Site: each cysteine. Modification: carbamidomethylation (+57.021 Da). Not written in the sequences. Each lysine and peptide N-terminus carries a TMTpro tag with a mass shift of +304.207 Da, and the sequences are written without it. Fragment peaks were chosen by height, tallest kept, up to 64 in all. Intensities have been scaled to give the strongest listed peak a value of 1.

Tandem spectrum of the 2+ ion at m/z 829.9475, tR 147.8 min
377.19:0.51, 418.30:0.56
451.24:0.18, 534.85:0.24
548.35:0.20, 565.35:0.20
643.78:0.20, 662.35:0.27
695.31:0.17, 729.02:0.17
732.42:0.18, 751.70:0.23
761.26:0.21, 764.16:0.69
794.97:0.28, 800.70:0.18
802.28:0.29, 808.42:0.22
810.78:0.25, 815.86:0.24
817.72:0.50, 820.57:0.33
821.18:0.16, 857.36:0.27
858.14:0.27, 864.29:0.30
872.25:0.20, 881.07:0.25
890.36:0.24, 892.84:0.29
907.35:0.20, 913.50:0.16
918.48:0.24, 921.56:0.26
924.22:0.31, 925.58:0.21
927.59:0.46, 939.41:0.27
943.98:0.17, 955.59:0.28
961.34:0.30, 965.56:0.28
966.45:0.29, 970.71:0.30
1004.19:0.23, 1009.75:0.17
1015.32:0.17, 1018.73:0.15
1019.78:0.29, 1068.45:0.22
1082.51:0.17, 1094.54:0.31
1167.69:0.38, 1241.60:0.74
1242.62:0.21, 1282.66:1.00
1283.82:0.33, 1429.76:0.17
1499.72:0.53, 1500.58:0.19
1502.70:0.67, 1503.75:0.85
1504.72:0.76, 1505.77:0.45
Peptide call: LFENFLVDMAR
Est. probability: 99%
Chemical formula: C70[13C]7H120N16[15N]2O20S; Monoisotopic mass: 1657.8823 Da; Matched intensity: 26%; Cleavages seen: 7 of 10; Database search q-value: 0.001; From protein: Inositol 1,4,5-trisphosphate-gated calcium channel ITPR2 (ITPR2, Q14571); Residues: 1450-1460; Species: Homo sapiens; Observed mass: 1657.880 Da; Order not shown by the fragments: L6-V7, M9-R11
Ions assigned: 377.19: y3; 418.30: b1; 565.35: b2; 808.42: b4; 821.18: parent-H2O 2+; 955.59: b5; 965.56: y8; 1094.54: y9; 1167.69: b7; 1241.60: y10; 1242.62: y10 isotope; 1282.66: b8; 1283.82: b8 isotope

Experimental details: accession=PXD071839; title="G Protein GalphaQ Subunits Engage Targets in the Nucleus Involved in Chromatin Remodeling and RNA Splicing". Source species: Homo sapiens. Recorded for this sample: strain: HEK293A; material: cells; extract: streptavidin pulldown of biotinylated proteins; multiplexed conditions: Galphaq(Q209L)-TurboID, Galphaq(wild type)-TurboID, TurboID-CaaX control. Peptides were produced with trypsin as the protease. Measured on Orbitrap Fusion (CID). Fragment m/z values are accurate only to about 0.5.